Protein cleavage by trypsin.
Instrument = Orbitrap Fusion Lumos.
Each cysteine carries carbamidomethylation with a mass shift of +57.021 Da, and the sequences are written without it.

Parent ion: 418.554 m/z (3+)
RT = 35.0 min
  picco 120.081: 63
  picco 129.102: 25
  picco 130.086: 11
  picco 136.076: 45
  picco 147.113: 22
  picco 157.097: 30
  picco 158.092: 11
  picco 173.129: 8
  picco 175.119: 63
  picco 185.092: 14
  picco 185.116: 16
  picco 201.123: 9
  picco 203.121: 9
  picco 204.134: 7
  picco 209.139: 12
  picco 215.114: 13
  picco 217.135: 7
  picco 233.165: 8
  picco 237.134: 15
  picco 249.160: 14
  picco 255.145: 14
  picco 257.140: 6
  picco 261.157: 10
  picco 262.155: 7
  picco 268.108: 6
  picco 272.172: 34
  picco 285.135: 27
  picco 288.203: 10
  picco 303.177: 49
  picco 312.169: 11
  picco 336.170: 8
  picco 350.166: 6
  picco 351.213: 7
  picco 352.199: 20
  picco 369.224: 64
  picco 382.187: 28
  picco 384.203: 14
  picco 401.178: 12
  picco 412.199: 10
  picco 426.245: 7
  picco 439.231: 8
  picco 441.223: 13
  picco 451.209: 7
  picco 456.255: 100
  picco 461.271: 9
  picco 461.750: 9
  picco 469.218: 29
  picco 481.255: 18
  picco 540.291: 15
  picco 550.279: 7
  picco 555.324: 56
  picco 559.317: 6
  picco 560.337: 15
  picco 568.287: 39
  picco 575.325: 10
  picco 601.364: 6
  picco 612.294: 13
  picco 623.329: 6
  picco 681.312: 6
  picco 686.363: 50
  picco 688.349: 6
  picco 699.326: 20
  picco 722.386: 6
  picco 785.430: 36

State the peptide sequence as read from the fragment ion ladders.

Since the precursor at m/z 418.554 has charge 3+, its neutral mass is 1252.640 Da.

y fragments, read from the C-terminus, starting with one water and one proton (19.018):
y1 175.119: +156.101 = R
y2 272.172: +97.053 = P
y3 369.224: +97.052 = P
y4 456.255: +87.031 = S
y5 555.324: +99.069 = V
y6 686.363: +131.039 = M
y7 785.430: +99.067 = V
From the last y ion to the intact peptide (MH+): 468.22 = residues not identified by this step

The b ladder begins at 1.007 (a proton) and is read from the N-terminus:
b2 185.092: +184.085 = a gap (could be P + S, in either order)
b4 469.218: +284.126 = a gap (could be F + H, in either order)
b5 568.287: +99.069 = V
b6 699.326: +131.039 = M

That gives <gap 184.085><gap 284.126>VMVSPPR; these steps do not settle the rest.

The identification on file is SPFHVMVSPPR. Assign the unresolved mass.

184.085 = SP (calculated 184.085)
284.126 = FH (calculated 284.127)
The whole peptide comes to 1252.639 Da, against 1252.640 measured.

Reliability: 0.99
Peak annotations:
120.081 → Imm-F
157.097 → a2
158.092 → y1-NH3
175.119 → y1
185.092 → b2
185.116 → y3(2+)
209.139 → HV-CO internal
237.134 → HV internal
255.145 → y2-NH3
257.140 → FH-CO internal
272.172 → y2
285.135 → FH internal
350.166 → b6(2+)
351.213 → y3-H2O
352.199 → y3-NH3
369.224 → y3
382.187 → PFH internal
384.203 → FHV internal
439.231 → y4-NH3
441.223 → a4
451.209 → b4-H2O
456.255 → y4
461.750 → y8(2+)
469.218 → b4
481.255 → PFHV internal
540.291 → a5
550.279 → b5-H2O
555.324 → y5
568.287 → b5
612.294 → PFHVM internal
681.312 → b6-H2O
686.363 → y6
699.326 → b6
785.430 → y7